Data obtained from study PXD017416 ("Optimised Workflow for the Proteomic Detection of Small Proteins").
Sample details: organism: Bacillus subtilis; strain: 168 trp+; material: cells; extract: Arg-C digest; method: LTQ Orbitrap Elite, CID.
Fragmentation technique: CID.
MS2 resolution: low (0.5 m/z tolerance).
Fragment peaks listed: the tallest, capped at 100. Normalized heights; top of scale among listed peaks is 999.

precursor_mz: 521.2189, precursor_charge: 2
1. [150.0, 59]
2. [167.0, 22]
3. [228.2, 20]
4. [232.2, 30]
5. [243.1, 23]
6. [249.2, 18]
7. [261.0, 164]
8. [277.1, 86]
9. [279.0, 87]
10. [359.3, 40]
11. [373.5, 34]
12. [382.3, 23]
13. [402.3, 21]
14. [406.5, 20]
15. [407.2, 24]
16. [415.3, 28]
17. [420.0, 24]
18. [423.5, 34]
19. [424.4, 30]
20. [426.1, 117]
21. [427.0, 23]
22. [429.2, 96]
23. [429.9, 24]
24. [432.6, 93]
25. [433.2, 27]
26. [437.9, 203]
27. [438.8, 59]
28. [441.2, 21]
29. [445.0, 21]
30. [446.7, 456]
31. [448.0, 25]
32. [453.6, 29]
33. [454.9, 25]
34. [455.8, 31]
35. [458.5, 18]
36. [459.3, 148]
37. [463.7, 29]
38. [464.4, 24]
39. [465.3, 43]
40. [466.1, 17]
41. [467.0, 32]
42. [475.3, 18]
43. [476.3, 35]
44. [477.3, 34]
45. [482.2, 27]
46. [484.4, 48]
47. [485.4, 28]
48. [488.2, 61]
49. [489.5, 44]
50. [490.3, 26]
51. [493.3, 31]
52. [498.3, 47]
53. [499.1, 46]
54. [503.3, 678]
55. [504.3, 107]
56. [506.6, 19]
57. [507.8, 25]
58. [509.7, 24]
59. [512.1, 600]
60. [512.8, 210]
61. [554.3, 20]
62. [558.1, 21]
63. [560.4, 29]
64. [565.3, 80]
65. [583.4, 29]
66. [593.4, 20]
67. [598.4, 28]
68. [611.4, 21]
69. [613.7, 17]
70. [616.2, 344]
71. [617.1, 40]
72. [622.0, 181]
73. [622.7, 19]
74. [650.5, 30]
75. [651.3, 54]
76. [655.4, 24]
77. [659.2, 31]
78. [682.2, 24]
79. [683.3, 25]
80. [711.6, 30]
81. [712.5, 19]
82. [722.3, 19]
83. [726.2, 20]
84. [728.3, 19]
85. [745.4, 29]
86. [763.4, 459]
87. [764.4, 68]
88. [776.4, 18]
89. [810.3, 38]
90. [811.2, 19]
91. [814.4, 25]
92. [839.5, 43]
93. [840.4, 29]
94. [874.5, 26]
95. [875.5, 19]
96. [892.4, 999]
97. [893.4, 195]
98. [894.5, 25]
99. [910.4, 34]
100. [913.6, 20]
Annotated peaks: y1 +M 150.0, y2 +E 279.0, y3 +F 426.1, y5 +EQ 683.3, b4 488.2, b5 +Q 616.2, b6 +F 763.4, b7 +E 892.4, b7^2 446.7, y2-H2O 261.0, prec-H2O^2 512.1, y3 iso1 427.0, b5 iso1 617.1, b6 iso1 764.4, b7 iso1 893.4
Best hit: DSREQFEM
Confidence: very strong, 99%
Chemical formula: C42H64N12O17S; Calculated monoisotopic mass: 1040.4233 Da; Precursor error: -0.1 ppm; Explained intensity: 48%; Cleavages seen: 5 of 7; Measured neutral mass: 1040.423 Da; Specificity: one end was not made by the enzyme